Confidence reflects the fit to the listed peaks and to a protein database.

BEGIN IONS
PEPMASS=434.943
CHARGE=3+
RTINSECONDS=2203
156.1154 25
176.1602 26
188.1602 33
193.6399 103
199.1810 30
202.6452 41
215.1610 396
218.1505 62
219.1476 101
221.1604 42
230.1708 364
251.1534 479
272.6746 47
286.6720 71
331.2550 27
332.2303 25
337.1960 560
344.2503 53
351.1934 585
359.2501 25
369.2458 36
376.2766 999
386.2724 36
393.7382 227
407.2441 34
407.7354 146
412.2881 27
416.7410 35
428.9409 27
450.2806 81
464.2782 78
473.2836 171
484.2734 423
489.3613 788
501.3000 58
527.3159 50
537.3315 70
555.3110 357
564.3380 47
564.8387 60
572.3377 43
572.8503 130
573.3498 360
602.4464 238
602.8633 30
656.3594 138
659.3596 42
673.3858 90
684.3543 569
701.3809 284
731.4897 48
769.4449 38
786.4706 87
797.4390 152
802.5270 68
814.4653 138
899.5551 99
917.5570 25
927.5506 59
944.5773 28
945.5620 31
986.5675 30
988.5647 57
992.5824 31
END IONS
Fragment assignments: 376.2766 y1+ | 489.3613 y2+ | 602.4464 y3+ | 731.4897 y4+ | 802.5270 y5+ | 917.5570 y6+ | 386.2724 b1+ | 193.6399 b1++ | 501.3000 b2+ | 251.1534 b2++ | 572.3377 b3+ | 286.6720 b3++ | 701.3809 b4+ | 351.1934 b4++ | 814.4653 b5+ | 407.7354 b5++ | 927.5506 b6+ | 464.2782 b6++ | 359.2501 y1-NH3+ | 484.2734 b2-NH3+ | 555.3110 b3-NH3+ | 684.3543 b4-NH3+ | 797.4390 b5-NH3+ | 673.3858 a4+ | 786.4706 a5+ | 899.5551 a6+ | 428.9409 p-H2O+++ | 230.1708 cleaved tag
Candidates:
1) [TMT6plex]-RDAELLK[TMT6plex]	confident
Explained intensity: 67% | Cleavages seen: 6 of 6 | Measured neutral mass: 1301.807 Da

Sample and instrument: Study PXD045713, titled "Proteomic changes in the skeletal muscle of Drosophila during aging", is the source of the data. Sample: Drosophila melanogaster. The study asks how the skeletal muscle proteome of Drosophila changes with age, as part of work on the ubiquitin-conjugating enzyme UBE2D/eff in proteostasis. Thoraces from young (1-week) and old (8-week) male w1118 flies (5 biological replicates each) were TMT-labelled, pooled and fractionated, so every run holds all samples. Sample conditions: run type: fraction series; strain: w1118; material: thorax (skeletal muscle), male; mixed conditions: age 1 week and 8 weeks; fraction: 13. The digesting enzyme was trypsin. These are HCD spectra acquired on Orbitrap Fusion.